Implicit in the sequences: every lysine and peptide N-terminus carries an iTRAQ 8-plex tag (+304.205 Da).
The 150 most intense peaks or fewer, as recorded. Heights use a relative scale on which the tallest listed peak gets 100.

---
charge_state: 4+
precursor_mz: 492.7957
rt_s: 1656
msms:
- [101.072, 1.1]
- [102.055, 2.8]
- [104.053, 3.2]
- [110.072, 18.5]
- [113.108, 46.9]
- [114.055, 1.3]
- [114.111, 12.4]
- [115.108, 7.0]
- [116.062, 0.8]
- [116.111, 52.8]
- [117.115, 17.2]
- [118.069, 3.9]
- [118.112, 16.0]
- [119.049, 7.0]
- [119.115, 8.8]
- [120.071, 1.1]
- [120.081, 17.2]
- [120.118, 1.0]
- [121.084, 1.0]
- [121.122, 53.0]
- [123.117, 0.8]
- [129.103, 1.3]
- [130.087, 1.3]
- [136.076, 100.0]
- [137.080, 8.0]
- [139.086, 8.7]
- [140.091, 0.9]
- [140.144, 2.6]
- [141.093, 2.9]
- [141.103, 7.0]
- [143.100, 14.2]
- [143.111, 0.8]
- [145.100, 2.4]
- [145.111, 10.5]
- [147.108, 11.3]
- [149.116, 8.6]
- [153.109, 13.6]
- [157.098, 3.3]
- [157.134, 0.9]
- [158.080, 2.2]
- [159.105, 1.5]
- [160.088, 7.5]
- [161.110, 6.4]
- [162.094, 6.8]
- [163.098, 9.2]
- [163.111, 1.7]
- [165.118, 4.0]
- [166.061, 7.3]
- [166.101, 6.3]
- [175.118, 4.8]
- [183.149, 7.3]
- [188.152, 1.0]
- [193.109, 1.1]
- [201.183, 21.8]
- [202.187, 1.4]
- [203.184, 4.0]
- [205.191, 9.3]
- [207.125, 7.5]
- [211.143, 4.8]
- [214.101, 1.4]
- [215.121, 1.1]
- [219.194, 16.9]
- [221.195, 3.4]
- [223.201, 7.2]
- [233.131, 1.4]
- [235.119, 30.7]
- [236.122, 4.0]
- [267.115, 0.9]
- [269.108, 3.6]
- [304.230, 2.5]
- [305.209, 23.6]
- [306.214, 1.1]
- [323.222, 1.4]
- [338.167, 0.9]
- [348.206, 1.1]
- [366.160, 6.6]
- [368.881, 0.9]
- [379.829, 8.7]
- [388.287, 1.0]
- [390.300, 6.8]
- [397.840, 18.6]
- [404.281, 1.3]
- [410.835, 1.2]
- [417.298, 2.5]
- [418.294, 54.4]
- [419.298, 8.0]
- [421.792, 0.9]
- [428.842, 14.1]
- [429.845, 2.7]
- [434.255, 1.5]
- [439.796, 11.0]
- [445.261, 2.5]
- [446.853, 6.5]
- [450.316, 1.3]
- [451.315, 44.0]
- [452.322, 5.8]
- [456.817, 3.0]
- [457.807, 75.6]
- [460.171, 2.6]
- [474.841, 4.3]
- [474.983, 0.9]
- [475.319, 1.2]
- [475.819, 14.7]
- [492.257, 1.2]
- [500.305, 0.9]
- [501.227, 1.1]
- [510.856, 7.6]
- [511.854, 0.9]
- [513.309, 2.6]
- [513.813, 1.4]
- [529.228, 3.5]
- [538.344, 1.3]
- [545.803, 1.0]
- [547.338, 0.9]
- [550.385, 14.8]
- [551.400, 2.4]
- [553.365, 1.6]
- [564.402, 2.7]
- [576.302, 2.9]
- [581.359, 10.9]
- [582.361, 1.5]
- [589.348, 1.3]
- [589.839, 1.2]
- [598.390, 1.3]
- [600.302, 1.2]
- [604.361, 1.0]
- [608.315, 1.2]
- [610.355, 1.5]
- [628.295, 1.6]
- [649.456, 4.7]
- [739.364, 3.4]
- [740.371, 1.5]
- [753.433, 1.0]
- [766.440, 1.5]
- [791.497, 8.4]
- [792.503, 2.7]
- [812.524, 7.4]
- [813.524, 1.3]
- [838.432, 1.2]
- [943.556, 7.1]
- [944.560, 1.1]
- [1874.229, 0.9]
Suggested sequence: IYPLPHMYVVK [confident]
Modifications: only the fixed ones | Elemental formula: C81[13C]14H150N20[15N]2O20S
Peak annotations: 104.053 [imm(M)], 110.072 [imm(H)], 113.108 [reporter ion], 114.111 [reporter ion], 115.108 [reporter ion], 116.111 [reporter ion], 117.115 [reporter ion], 118.112 [reporter ion], 119.115 [reporter ion], 120.118 [reporter ion], 121.122 [reporter ion], 136.076 [imm(Y)], 137.080 [imm(Y) 13C], 366.160 [int(PHM)], 390.300 [a1], 418.294 [b1], 419.298 [b1 13C], 451.315 [y1], 452.322 [y1 13C], 513.309 [b6^2], 513.813 [b6^2 13C], 550.385 [y2], 553.365 [a2], 581.359 [b2], 582.361 [b2 13C], 589.348 [y7^2], 628.295 [int(PHMYV)], 649.456 [y3], 739.364 [int(PLPHMY)], 740.371 [int(PLPHMY) 13C], 791.497 [b4], 792.503 [b4 13C], 812.524 [y4], 813.524 [y4 13C], 943.556 [y5], 944.560 [y5 13C]

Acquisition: The biological source of the sample is Acanthochromis polyacanthus. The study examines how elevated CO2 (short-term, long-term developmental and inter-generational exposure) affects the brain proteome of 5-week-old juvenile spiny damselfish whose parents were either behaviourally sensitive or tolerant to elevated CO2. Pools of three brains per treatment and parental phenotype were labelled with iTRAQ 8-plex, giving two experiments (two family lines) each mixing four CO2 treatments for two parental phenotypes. Experimental condition: material: whole brain; time: juvenile, 5 weeks old; extract: protein, tryptic peptides, SCX fractionated; mixed channels: control and elevated CO2 (short-term, long-term, inter-generational) for sensitive and tolerant parental phenotypes. enzyme=trypsin. Instrument = Q Exactive HF.